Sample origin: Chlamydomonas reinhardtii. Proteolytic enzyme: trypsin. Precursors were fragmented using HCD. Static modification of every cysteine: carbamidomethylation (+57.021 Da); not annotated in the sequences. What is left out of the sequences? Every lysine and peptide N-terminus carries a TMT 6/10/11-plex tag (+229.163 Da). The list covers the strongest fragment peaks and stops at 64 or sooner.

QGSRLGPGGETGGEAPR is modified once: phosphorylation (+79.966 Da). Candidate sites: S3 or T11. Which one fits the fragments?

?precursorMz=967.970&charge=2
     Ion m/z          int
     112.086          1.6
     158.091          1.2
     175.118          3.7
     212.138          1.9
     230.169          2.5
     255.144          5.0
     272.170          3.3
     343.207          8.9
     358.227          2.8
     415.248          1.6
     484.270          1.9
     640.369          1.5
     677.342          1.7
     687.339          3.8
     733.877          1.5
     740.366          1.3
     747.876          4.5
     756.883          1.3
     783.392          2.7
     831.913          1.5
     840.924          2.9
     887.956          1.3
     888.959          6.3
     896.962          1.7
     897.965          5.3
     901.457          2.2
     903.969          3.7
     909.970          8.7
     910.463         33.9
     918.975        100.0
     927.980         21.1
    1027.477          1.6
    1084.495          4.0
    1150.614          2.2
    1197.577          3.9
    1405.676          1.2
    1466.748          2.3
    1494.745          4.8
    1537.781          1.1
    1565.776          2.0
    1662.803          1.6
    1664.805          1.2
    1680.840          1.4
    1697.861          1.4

Modification site S3, peptide QGS(ph)RLGPGGETGGEAPR. The site that agrees with y7 at 687.339, y12 at 1084.495 and y13 at 1197.577 is S3 and not T11.

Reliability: 99%
Labelled peaks:
imm(R-NH3): 112.086
y1-NH3: 158.091
y1: 175.118
tag ion: 230.169
y2-NH3: 255.144
y2: 272.170
y3: 343.207
b1: 358.227
b2: 415.248
b3-H3PO4: 484.270
b4-H3PO4: 640.369
y14(2+): 677.342
y7: 687.339
y16-H3PO4(2+): 740.366
b14-H3PO4(2+): 747.876
b15-H3PO4(2+): 783.392
b16-H3PO4(2+): 831.913
precursor-H3PO4(2+): 918.975
y11: 1027.477
y12: 1084.495
b10-H3PO4: 1150.614
y13: 1197.577
b14-H3PO4: 1494.745
b15-H3PO4: 1565.776